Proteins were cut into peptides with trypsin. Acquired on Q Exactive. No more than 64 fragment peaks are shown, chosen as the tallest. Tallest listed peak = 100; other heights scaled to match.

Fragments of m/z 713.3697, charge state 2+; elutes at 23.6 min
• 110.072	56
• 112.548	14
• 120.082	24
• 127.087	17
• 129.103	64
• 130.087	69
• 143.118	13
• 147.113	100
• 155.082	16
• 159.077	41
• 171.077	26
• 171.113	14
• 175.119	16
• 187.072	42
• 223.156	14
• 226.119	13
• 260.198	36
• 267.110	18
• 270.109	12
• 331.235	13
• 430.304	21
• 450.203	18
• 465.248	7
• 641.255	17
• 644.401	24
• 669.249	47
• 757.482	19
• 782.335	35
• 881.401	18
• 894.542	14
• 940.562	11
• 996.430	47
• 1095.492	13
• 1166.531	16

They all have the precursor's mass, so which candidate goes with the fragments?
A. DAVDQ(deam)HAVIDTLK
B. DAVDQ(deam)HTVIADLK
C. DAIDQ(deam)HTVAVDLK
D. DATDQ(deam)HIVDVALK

Select D (DATDQ(deam)HIVDVALK). Matches among the b and y ions: 4 for A, 4 for B, 7 for C and 14 for D.

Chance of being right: 98%
Identified fragments:
- imm(H), 110.072
- y1-H2O, 129.103
- y1-NH3, 130.087
- int(VA-CO), 143.118
- y1, 147.113
- a2, 159.077
- int(VA), 171.113
- b2, 187.072
- y2, 260.198
- int(Q(deam)H), 267.110
- b3-H2O, 270.109
- y3, 331.235
- y4, 430.304
- int(HIVD), 465.248
- a6, 641.255
- y6, 644.401
- b6, 669.249
- y7, 757.482
- b7, 782.335
- b8, 881.401
- y8, 894.542
- b9, 996.430
- b10, 1095.492
- b11, 1166.531